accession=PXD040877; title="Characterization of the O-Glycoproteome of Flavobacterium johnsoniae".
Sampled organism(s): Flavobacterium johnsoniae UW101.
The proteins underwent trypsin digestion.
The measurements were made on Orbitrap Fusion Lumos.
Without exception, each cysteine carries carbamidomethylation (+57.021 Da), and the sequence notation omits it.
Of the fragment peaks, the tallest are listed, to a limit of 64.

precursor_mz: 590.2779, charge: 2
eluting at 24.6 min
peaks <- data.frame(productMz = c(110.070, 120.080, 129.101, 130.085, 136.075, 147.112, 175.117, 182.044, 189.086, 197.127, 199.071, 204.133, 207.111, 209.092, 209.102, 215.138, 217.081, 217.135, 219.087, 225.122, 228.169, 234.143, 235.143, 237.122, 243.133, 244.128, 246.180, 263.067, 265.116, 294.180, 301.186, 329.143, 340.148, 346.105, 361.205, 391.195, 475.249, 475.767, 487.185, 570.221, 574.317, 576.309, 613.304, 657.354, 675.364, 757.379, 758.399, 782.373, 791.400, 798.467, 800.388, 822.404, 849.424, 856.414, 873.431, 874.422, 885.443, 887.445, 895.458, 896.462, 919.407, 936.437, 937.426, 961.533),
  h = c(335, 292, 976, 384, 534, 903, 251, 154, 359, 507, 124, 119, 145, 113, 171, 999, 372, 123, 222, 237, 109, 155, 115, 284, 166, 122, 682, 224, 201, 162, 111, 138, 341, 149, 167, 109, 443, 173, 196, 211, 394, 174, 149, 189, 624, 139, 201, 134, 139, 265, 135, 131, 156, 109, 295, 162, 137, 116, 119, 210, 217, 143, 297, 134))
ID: ELDM(+15.99)TVNDVK (prob. 99%)
Modifications: oxidation on M4
Formula: C48H82N12O20S
Calculated monoisotopic mass: 1178.5489 Da
Precursor mass error: -6.5 ppm
Explained intensity: 49%
Bonds covered: 8 of 9
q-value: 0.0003
Protein: RNA polymerase, sigma 70 subunit, RpoD family (Fjoh_1433, A5FK06)
Species: Flavobacterium johnsoniae
Neutral mass: 1178.541 Da
Peak labels: a2+ (215.14); y1-H2O+ (129.10); y1+ (147.11); y2+ (246.18); y6+ (675.36); y4+ (475.25); y5+ (574.32); y1-NH3+ (130.09); b3-H2O+ (340.15); y8+ (937.43); y8-CH4SO+ (873.43); b2-H2O+ (225.12); y8-H2O+ (919.41); y7-CH4SO+ (758.40); b4-H2O+ (487.19); y6-H2O+ (657.35); y3+ (361.21); b2+ (243.13); int(VND) (329.14); y7+ (822.40); y2-H2O+ (228.17)